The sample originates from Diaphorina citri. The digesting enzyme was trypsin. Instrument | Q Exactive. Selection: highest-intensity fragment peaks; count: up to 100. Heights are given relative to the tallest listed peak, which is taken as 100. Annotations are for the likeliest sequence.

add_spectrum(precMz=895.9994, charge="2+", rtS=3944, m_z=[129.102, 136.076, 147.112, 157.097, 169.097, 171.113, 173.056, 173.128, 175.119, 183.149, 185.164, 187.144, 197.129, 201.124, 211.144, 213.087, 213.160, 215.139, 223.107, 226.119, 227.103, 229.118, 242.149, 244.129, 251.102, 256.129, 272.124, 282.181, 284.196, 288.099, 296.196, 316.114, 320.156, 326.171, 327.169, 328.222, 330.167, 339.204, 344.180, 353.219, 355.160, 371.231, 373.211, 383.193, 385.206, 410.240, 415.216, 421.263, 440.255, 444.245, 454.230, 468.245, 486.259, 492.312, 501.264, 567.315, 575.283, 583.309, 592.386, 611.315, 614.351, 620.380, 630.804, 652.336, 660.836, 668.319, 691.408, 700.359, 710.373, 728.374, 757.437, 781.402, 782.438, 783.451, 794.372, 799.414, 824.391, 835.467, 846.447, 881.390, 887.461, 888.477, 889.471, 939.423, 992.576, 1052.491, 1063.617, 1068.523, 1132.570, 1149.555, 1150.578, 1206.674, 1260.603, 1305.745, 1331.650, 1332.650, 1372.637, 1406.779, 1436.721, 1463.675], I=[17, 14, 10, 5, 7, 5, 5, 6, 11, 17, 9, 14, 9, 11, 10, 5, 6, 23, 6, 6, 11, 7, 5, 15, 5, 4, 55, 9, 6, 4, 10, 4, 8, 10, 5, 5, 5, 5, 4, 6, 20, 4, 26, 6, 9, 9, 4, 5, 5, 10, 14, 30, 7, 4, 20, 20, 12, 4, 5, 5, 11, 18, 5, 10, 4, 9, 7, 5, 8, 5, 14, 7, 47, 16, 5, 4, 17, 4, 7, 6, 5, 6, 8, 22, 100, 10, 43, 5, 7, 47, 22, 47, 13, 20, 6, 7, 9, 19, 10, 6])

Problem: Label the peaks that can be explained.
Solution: 147.11 y1 +K, 373.21 y3 +PE, 444.25 y4 +A, 501.26 y5 +G, 614.35 y6 +L, 782.44 y8 +PA, 992.58 y10 +PL, 1063.62 y11 +A, 1206.67 y12 +E(+14.02), 1305.75 y13 +V, 1406.78 y14 +T, 173.06 b2 +DG, 272.12 b3 +V, 385.21 b4 +L, 486.26 b5 +T, 728.37 b7 +VE(+14.02), 799.41 b8 +A, 129.10 y1-H2O, 468.25 b5-H2O, 567.32 b6-H2O, 710.37 b7-H2O, 781.40 b8-H2O, 244.13 a3, 157.10 int. GV, 169.10 int. AP, 171.11 int. LG, 173.13 int. TV-CO, 183.15 int. PL-CO, 185.16 int. VL-CO, 187.14 int. LT-CO, 197.13 int. LT-H2O, 201.12 int. TV, 211.14 int. PL, 213.16 int. VL, 215.14 int. LT, 226.12 int. GAP, 227.10 int. PE, 242.15 int. ALG, 282.18 int. APL, 326.17 int. TVE(+14.02)-H2O, 339.20 int. PALG, 344.18 int. TVE(+14.02), 355.16 int. GAPE, 371.23 int. GVLT, 410.24 int. PALGA, 415.22 int. TVE(+14.02)A

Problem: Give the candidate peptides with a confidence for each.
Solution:
- DGVLTVE(+14.02)APLPALGAPEK (confidence 90%)

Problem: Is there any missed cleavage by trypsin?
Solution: Zero missed sites.

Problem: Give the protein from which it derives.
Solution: Alpha-crystallin B chain (LOC103518597, A0A1S4EMS5), residues 171 to 188; it is shared, with other genes numbering 1.